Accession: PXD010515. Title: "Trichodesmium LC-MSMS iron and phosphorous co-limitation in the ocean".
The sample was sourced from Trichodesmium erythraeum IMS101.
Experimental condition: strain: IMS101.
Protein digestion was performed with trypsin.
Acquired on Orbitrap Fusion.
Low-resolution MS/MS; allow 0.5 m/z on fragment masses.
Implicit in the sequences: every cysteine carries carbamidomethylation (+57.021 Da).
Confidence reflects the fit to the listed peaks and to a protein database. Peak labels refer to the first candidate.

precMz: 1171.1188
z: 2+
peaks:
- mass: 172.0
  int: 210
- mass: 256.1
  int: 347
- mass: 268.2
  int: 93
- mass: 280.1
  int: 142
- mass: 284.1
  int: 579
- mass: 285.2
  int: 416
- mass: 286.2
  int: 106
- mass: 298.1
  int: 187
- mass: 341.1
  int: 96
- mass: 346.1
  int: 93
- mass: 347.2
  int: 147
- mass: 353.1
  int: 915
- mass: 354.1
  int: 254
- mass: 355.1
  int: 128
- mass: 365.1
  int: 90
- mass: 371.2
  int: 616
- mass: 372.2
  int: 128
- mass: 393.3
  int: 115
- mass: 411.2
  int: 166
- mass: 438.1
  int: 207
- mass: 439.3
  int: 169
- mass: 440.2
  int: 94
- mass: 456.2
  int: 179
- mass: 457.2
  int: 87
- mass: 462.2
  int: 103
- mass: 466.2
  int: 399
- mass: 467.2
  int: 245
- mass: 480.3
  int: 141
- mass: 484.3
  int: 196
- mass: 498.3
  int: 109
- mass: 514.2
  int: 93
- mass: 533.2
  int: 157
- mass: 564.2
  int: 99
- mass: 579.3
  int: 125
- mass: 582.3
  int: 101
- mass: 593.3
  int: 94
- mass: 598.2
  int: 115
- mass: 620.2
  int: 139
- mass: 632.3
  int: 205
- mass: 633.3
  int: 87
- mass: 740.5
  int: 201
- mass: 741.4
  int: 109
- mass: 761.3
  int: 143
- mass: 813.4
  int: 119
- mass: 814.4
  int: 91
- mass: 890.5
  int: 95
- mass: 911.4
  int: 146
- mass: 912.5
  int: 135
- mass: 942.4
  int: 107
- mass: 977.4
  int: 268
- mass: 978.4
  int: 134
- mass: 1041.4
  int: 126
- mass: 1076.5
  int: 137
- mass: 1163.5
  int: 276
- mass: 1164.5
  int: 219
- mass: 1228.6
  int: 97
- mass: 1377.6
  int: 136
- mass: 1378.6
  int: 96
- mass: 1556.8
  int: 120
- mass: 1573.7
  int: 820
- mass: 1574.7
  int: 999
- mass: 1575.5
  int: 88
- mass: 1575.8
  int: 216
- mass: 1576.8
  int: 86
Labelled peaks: 347.2 (y3 +SIK), 462.2 (y4 +D), 533.2 (y5 +A), 632.3 (y6 +V), 761.3 (y7 +E), 890.5 (y8 +E), 977.4 (y9 +S), 1076.5 (y10 +V), 1163.5 (y11 +S), 582.3 (y11^2), 1377.6 (y13 +TL), 1573.7 (y15 +PV), 172.0 (b2 +NG), 1556.8 (y15-NH3), 268.2 (b3-NH3), 365.1 (b4-NH3), 633.3 (y6 13C), 978.4 (y9 13C), 1164.5 (y11 13C), 1378.6 (y13 13C), 1574.7 (y15 13C)
Call: NGLPWSIPVTLSVSEEVADSIK
Certainty: 99%
PTMs: none
Molecular formula: C105H169N25O35
Monoisotopic mass: 2340.2213 Da
Matched intensity: 36%
Taxon: Trichodesmium erythraeum
Observed mass: 2340.223 Da
Stretches of unproven order: N1-G2, L3-I7, P8-V9, T10-L11, S20-K22